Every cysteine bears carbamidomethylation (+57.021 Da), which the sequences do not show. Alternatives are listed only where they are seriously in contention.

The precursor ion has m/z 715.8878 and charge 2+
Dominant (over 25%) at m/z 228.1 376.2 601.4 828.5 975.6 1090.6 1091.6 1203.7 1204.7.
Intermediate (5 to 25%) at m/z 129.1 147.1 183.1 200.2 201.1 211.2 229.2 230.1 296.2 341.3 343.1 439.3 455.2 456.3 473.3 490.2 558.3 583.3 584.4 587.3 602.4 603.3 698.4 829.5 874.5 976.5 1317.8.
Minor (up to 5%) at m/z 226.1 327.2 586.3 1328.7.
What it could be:
- INIDFINPQTQK: 0.99
Molecular formula: C64H103N17O20; Calculated mass: 1429.7565 Da; Precursor error: +3.2 ppm; Matched intensity: 83%; From protein: Copper-binding protein (Nmar_1649, A9A1N0); Position in protein: 48-59; Precursor neutral mass: 1429.761 Da; Residues whose order the peaks leave open: I6-N7, P8-Q9, T10-Q11
Peak labels:
y1: 147.1
y3: 376.2
y5: 601.4
y7: 828.5
y8: 975.6
y9: 1090.6
y10: 1203.7
y11: 1317.8
b2: 228.1
b3: 341.3
b4: 456.3
b5: 603.3
y1-H2O: 129.1
y5-H2O: 583.3
b2-NH3: 211.2
b4-NH3: 439.3
b5-NH3: 586.3
a2: 200.2
b6-H2O or y6-NH3: 698.4
y5 M+1: 602.4
y7 M+1: 829.5
y8 M+1: 976.5
y9 M+1: 1091.6
y10 M+1: 1204.7

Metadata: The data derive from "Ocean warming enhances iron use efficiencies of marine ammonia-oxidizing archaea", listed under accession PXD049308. Sample origin: Nitrosopumilus maritimus SCM1. Recorded for this sample: strain: SCM1; material: whole cells; medium: trace metal clean medium with 1 mM ammonia. Enzyme: trypsin. Data acquired on Orbitrap Fusion. MS2 resolution: low (0.5 m/z tolerance).